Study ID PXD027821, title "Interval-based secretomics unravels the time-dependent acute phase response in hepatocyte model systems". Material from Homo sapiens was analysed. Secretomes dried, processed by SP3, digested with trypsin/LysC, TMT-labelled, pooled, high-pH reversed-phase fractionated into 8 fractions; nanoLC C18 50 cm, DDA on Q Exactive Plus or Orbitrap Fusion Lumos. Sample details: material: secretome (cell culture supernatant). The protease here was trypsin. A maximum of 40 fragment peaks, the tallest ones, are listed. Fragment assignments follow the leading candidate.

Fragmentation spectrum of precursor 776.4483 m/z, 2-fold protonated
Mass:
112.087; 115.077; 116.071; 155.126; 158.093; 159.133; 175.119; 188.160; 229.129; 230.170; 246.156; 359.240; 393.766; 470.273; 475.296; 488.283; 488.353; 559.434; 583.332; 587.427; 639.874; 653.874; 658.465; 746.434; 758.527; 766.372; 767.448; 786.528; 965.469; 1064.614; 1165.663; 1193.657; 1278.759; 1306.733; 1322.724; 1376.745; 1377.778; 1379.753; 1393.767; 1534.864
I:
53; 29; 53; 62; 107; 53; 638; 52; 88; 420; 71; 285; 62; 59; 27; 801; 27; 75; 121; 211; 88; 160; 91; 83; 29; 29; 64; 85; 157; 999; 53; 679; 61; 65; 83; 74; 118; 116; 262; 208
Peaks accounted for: 1064.614: b5+ | 488.283: y4+ | 1193.657: b6+ | 175.119: y1+ | 230.170: whole tag | 359.240: y3+ | 653.874: b7++ | 1377.778: b8+ | 158.093: y1-NH3+ | 658.465: b2+ | 229.129: y2-NH3+ | 246.156: y2+ | 1306.733: b7+ | 767.448: precursor-H2O++ | 470.273: y4-H2O+ | 1165.663: a6+ | 112.087: immonium R-NH3
Putative IDs:
#1 (tmt)-AK(tmt)NYEELAR - leaning, 65%
#2 (tmt)-AK(tmt)NYEEALR - doubtful, 5%
These differ by one swap of neighbours.
Measured neutral mass: 1550.882 Da